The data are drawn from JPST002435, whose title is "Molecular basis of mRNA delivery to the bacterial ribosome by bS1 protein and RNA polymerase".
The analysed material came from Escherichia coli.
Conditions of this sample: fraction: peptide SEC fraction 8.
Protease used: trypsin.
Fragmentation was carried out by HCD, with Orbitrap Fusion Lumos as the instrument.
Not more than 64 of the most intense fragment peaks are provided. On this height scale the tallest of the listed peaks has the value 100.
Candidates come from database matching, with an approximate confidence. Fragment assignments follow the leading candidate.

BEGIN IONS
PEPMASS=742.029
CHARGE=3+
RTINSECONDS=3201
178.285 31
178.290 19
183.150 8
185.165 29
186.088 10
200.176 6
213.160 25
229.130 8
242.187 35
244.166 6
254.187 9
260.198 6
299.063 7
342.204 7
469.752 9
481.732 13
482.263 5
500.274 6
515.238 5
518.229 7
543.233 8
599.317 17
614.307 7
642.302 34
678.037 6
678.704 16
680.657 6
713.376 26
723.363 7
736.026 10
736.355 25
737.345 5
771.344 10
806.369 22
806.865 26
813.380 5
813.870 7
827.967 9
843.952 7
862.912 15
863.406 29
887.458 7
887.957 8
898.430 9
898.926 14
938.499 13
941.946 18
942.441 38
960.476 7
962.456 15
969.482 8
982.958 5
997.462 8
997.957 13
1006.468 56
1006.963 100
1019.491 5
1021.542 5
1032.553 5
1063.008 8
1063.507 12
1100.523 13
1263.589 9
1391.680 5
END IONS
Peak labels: none made
What it could be: none found
Observed mass: 2223.065 Da